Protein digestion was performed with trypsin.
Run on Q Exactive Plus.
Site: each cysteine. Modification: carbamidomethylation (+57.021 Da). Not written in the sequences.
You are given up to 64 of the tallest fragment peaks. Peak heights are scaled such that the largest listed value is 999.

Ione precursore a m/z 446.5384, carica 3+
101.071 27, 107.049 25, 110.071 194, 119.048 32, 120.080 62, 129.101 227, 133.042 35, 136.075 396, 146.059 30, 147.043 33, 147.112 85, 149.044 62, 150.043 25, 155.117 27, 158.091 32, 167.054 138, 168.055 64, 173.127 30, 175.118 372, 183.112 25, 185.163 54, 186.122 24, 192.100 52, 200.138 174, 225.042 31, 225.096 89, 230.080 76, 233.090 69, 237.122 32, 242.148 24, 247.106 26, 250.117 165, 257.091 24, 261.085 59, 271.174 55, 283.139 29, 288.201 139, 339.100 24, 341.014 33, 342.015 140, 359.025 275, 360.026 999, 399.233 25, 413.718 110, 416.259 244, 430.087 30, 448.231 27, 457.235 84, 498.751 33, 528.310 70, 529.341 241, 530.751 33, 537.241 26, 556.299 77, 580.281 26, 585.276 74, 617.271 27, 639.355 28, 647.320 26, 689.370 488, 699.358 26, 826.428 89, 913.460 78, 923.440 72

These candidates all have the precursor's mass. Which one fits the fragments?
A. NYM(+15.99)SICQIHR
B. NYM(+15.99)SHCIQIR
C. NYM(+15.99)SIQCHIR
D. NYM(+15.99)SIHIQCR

NYM(+15.99)SHCIQIR, choice B. Totals of matched b and y ions: 6 for A, 10 for B, 7 for C and 6 for D.

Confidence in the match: 90%
Matched peaks:
- Imm-Q, 101.07
- Imm-H, 110.07
- Imm-C(cam), 133.04
- Imm-Y, 136.08
- y1-NH3, 158.09
- y1, 175.12
- int(SH), 225.10
- int(IQ), 242.15
- a2, 250.12
- b2-NH3, 261.09
- y2-NH3, 271.17
- y2, 288.20
- y3-NH3, 399.23
- y6++, 413.72
- y3, 416.26
- y7-H2O++, 448.23
- y7++, 457.24
- y8-CH4SO++, 498.75
- y4, 529.34
- y8++, 530.75
- y5, 689.37
- y6, 826.43
- y7, 913.46